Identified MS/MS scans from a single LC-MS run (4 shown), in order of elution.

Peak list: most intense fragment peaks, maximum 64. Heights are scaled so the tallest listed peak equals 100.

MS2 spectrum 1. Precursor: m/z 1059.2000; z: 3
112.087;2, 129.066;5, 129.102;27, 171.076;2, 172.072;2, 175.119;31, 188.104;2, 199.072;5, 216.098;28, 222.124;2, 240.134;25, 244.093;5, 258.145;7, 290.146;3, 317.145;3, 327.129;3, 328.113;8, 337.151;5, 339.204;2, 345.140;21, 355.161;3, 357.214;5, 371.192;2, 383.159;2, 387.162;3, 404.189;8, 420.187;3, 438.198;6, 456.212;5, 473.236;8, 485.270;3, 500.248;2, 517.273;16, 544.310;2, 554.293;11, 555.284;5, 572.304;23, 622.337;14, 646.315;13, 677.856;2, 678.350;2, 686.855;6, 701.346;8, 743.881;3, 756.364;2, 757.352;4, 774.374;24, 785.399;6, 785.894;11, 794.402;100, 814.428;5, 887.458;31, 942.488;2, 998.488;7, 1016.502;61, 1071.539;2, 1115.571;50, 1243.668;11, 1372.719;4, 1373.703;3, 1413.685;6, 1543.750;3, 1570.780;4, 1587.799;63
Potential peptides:
- [+42.0106]-SLADAVNQEFLTTRTNEKVELQELNDR	very strong
PTMs: acetylation on the N-terminus; Protein: Desmin (DES, P17661); Protein's organism: Homo sapiens
Annotation: 175.119 = y_1 +R; 290.146 = y_2 +D; 404.189 = y_3 +N; 517.273 = y_4 +L; 646.315 = y_5 +E; 774.374 = y_6 +Q; 887.458 = y_7 +L; 1016.502 = y_8 +E; 1115.571 = y_9 +V; 1243.668 = y_10 +K; 622.337 = y_10²⁺; 1372.719 = y_11 +E; 686.855 = y_11²⁺; 743.881 = y_12²⁺ +N; 1587.799 = y_13 +T; 794.402 = y_13²⁺; 387.162 = y_3-NH3; 500.248 = y_4-NH3; 756.364 = y_6-H2O; 757.352 = y_6-NH3; 998.488 = y_8-H2O; 677.856 = y_11-H2O²⁺; 678.350 = y_11-NH3²⁺; 785.399 = y_13-H2O²⁺; 1570.780 = b_14-H2O; 785.894 = b_14-H2O²⁺; 1071.539 = b_19-H2O²⁺; 188.104 = int. TN-CO; 216.098 = int. TN; 240.134 = int. EK-H2O; 244.093 = int. NE; 258.145 = int. EK; 327.129 = int. TNE-H2O; 339.204 = int. EKV-H2O; 345.140 = int. TNE; 357.214 = int. EKV; 371.192 = int. ELQ; 473.236 = int. TNEK; 112.087 = immonium R-NH3

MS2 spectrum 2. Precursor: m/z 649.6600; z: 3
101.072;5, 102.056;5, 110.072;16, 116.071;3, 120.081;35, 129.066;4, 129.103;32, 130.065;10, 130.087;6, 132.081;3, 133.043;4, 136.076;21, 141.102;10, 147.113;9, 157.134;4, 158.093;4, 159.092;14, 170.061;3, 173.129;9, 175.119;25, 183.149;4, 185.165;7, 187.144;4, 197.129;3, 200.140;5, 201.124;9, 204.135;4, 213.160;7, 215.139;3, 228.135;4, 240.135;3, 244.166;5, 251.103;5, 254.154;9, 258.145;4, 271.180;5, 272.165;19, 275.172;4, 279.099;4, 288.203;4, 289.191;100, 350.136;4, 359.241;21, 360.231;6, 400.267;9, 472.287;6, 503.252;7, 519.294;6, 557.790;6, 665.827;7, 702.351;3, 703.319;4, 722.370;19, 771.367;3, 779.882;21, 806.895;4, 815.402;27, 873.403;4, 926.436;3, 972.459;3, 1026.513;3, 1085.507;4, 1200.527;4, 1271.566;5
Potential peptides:
- [+42.0106]-KFADLSEAANRNNDALR	very strong
PTMs: acetylation on the N-terminus; Protein: Vimentin (VIM, P08670); Protein's organism: Homo sapiens
Annotation: 175.119 = y_1 +R; 288.203 = y_2 +L; 359.241 = y_3 +A; 702.351 = y_6 +NND; 557.790 = y_10²⁺; 665.827 = y_12²⁺ +SE; 722.370 = y_13²⁺ +L; 779.882 = y_14²⁺ +D; 815.402 = y_15²⁺ +A; 158.093 = y_1-NH3; 271.180 = y_2-NH3; 1026.513 = y_9-NH3; 771.367 = y_14-NH3²⁺; 806.895 = y_15-NH3²⁺; 102.056 = immonium E; 120.081 = immonium F

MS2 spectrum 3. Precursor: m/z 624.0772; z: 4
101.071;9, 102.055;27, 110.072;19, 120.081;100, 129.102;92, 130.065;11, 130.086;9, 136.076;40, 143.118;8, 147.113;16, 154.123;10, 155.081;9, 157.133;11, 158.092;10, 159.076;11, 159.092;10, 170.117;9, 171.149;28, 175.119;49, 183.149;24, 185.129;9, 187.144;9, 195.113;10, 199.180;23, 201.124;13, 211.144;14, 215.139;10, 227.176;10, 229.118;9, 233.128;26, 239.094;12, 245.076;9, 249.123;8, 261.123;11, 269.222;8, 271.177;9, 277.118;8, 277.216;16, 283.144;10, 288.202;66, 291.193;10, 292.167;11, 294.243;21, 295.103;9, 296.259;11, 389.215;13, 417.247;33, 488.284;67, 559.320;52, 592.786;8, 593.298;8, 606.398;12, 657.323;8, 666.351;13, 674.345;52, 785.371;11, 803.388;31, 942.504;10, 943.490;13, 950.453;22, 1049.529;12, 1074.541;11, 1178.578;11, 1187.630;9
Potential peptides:
- LPYKVTQDELKEVFEDAAEIR	very strong
PTMs: none; Protein: Nucleolin (NCL, P19338); Protein's organism: Homo sapiens
Annotation: 175.119 = y_1 +R; 288.202 = y_2 +I; 417.247 = y_3 +E; 488.284 = y_4 +A; 559.320 = y_5 +A; 674.345 = y_6 +D; 803.388 = y_7 +E; 950.453 = y_8 +F; 1049.529 = y_9 +V; 1178.578 = y_10 +E; 211.144 = b_2 +LP; 1074.541 = b_9; 1187.630 = b_10 +L; 158.092 = y_1-NH3; 271.177 = y_2-NH3; 657.323 = y_6-NH3; 785.371 = y_7-H2O; 183.149 = a_2; 201.124 = int. VT; 229.118 = int. EV; 233.128 = int. PY-CO; 245.076 = int. DE; 249.123 = int. FE-CO; 261.123 = int. PY; 277.118 = int. FE; 292.167 = int. YK; 389.215 = int. PYK; 101.071 = immonium Q; 102.055 = immonium E; 120.081 = immonium F; 136.076 = immonium Y

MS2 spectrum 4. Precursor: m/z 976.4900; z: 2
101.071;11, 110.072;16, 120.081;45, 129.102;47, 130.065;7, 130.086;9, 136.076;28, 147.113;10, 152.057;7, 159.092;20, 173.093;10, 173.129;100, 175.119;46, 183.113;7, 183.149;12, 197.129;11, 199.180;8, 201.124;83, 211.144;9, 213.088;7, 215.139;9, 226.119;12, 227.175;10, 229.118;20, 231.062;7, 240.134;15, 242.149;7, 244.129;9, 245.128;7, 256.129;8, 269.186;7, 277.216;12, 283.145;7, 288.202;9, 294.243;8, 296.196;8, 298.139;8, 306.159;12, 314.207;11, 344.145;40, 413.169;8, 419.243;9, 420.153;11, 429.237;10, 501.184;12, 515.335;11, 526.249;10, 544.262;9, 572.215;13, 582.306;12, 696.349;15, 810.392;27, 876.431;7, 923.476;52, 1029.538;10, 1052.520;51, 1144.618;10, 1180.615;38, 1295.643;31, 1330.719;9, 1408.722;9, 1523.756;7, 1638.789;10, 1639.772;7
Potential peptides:
- SLLDDLDKELNNYIMR	very strong
PTMs: none; Protein: Nucleolar protein 58 (NOP58, Q9Y2X3); Protein's organism: Homo sapiens
Annotation: 175.119 = y_1 +R; 306.159 = y_2 +M; 419.243 = y_3 +I; 582.306 = y_4 +Y; 696.349 = y_5 +N; 810.392 = y_6 +N; 923.476 = y_7 +L; 1052.520 = y_8 +E; 1180.615 = y_9 +K; 1295.643 = y_10 +D; 1408.722 = y_11 +L; 1523.756 = y_12 +D; 1638.789 = y_13 +D; 876.431 = y_14²⁺ +L; 201.124 = b_2 +SL; 314.207 = b_3 +L; 429.237 = b_4 +D; 544.262 = b_5 +D; 183.113 = b_2-H2O; 296.196 = b_3-H2O; 526.249 = b_5-H2O; 173.129 = a_2; 199.180 = int. LL-CO; 227.175 = int. LL; 229.118 = int. LD; 231.062 = int. DD; 244.129 = int. DK; 344.145 = int. LDD; 136.076 = immonium Y

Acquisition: In terms of species, the sample is from Homo sapiens. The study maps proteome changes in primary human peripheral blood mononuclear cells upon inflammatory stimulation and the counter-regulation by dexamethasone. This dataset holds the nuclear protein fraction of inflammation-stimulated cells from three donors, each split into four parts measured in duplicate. For these spectra the fragmentation method was HCD.